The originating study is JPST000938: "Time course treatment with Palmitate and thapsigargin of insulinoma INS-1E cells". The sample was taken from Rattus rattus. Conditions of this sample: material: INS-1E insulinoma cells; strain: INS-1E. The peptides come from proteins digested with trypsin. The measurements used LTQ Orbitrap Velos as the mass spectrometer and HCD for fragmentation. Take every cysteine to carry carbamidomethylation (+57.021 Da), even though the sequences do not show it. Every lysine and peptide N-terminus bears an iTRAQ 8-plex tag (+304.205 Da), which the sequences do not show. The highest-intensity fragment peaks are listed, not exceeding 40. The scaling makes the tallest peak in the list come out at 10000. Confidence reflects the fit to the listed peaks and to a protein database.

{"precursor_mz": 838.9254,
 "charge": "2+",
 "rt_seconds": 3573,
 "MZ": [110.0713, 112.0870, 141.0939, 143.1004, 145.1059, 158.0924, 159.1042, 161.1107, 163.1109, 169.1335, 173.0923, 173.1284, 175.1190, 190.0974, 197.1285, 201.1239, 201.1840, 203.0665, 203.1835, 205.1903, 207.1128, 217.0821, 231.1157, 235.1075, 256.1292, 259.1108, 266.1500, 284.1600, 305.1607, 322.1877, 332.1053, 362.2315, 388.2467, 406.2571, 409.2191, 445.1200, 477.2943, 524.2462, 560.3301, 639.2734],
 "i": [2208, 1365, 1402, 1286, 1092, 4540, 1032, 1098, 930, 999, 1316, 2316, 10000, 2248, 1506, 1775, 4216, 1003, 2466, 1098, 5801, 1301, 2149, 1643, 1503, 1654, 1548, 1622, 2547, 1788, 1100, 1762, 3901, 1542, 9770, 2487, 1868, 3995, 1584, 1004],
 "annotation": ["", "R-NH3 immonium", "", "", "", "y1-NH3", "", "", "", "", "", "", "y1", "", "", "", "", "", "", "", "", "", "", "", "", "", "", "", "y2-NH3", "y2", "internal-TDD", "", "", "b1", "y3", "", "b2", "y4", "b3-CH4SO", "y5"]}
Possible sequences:
- TAM[Oxidation]LSLTDDSFR: 99%
Modified residues: oxidation on M3 | Calculated monoisotopic mass: 1675.8394 Da | Cleavages seen: 7 of 11 | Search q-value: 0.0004 | Precursor neutral mass: 1675.836 Da | Residues whose order the peaks leave open: M3-T7